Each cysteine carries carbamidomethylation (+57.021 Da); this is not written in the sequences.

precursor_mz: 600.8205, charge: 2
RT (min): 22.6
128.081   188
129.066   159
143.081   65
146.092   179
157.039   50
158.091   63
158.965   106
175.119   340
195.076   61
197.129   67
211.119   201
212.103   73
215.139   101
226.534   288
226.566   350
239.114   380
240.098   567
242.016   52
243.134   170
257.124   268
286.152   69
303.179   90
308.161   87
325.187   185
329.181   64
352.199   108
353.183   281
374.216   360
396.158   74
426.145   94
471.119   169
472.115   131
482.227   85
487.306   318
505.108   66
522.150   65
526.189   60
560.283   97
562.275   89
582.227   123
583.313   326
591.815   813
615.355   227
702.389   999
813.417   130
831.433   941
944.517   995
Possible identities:
- QQLESQIAQR, 99%
Molecular formula: C49H85N17O18; Mass error: +0.5 ppm; Explained intensity: 68%; Bonds covered: 8 of 9; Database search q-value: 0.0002; Precursor neutral mass: 1199.626 Da; Order not shown by the fragments: none
Interpreted peaks: 158.091 (y1-NH3), 175.119 (y1), 215.139 (int. LE-CO), 239.114 (b2-H2O), 240.098 (b2-NH3), 243.134 (int. LE), 257.124 (b2), 286.152 (y2-NH3), 303.179 (y2), 329.181 (int. SQI), 352.199 (b3-H2O), 353.183 (b3-NH3), 374.216 (y3), 482.227 (b4-NH3), 487.306 (y4), 591.815 (parent-H2O^2), 615.355 (y5), 702.389 (y6), 813.417 (y7-H2O), 831.433 (y7), 944.517 (y8)

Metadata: Sample origin: Fomitopsis pinicola. Digestion of the proteins employed trypsin. These spectra were measured on Orbitrap Exploris 480.